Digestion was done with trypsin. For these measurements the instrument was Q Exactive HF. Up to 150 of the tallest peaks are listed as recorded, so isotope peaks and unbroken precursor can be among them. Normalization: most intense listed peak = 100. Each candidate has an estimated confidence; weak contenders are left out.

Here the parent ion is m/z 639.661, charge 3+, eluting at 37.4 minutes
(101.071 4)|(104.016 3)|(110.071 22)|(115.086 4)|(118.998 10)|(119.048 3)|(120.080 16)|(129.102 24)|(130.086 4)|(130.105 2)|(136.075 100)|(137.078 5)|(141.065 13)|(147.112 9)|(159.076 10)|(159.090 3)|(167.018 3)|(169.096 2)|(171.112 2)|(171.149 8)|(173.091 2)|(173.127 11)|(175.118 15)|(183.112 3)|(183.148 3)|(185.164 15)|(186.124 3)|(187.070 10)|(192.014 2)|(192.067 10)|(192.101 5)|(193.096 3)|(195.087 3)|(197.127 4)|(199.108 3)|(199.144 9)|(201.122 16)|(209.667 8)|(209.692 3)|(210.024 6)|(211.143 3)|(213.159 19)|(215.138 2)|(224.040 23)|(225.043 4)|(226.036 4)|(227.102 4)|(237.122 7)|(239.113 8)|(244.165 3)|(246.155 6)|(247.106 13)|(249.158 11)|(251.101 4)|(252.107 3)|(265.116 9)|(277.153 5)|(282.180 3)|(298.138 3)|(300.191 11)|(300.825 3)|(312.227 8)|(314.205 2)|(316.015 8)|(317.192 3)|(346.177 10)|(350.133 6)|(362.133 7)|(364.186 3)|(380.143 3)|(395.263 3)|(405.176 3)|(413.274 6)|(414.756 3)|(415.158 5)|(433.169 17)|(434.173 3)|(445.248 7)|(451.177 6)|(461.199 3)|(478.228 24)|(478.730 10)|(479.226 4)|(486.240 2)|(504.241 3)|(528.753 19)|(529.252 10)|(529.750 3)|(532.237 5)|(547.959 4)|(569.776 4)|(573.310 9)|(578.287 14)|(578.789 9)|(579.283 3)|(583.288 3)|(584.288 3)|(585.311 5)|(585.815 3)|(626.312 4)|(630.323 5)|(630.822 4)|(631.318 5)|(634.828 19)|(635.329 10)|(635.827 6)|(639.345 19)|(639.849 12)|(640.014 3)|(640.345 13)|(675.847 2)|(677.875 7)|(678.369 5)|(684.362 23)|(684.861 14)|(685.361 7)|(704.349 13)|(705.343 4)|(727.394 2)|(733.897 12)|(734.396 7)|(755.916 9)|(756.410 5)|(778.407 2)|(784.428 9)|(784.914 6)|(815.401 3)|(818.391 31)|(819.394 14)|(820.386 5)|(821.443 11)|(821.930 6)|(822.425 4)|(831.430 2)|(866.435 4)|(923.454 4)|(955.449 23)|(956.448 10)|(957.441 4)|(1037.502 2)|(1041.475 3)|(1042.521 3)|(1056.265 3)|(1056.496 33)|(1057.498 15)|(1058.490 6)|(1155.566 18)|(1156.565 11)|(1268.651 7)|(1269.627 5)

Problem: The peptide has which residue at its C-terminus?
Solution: Arginine [R].

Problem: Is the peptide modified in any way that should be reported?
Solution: No, none to report.

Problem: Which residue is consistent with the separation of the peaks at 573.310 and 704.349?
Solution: They sit 131.039 apart, and that matches methionine (M) (residue mass 131.040).

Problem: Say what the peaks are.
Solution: 175.118 = y1 +R | 246.155 = y2 +A | 317.192 = y3 +A | 445.248 = y4 +Q | 573.310 = y5 +Q | 704.349 = y6 +M | 818.391 = y7 +N | 955.449 = y8 +H | 478.228 = y8^2 | 1056.496 = y9 +T | 528.753 = y9^2 | 1155.566 = y10 +V | 578.287 = y10^2 | 1268.651 = y11 +I | 634.828 = y11^2 | 684.362 = y12^2 +V | 733.897 = y13^2 +V | 187.070 = b2 +AD | 350.133 = b3 +Y | 451.177 = b4 +T | 569.776 = y10-NH3^2 | 626.312 = y11-NH3^2 | 675.847 = y12-NH3^2 | 433.169 = b4-H2O | 532.237 = b5-H2O | 159.076 = a2 | 171.149 = int. VV-CO | 173.127 = int. TV-CO | 183.112 = int. TV-H2O | 185.164 = int. VI-CO | 199.144 = int. VV | 201.122 = int. TV | 213.159 = int. VI | 237.122 = int. YT-CO | 239.113 = int. TH | 247.106 = int. YT-H2O | 252.107 = int. HN | 265.116 = int. YT | 282.180 = int. TVV-H2O | 300.191 = int. TVV | 312.227 = int. VVI | 314.205 = int. IVT | 346.177 = int. YTV-H2O | 362.133 = int. DYT-H2O | 364.186 = int. YTV | 380.143 = int. DYT | 413.274 = int. TVVI | 101.071 = Imm-Q | 110.071 = Imm-H | 136.075 = Imm-Y | 137.078 = Imm-Y iso1 | 434.173 = b4-H2O iso1 | 478.730 = y8^2 iso1 | 529.252 = y9^2 iso1 | 529.750 = y9^2 iso2 | 578.789 = y10^2 iso1 | 635.329 = y11^2 iso1 | 635.827 = y11^2 iso2 | 684.861 = y12^2 iso1 | 685.361 = y12^2 iso2 | 734.396 = y13^2 iso1 | 819.394 = y7 iso1 | 956.448 = y8 iso1 | 1057.498 = y9 iso1 | 1156.565 = y10 iso1

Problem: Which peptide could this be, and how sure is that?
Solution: ADYTVVIVTHNMQQAAR, high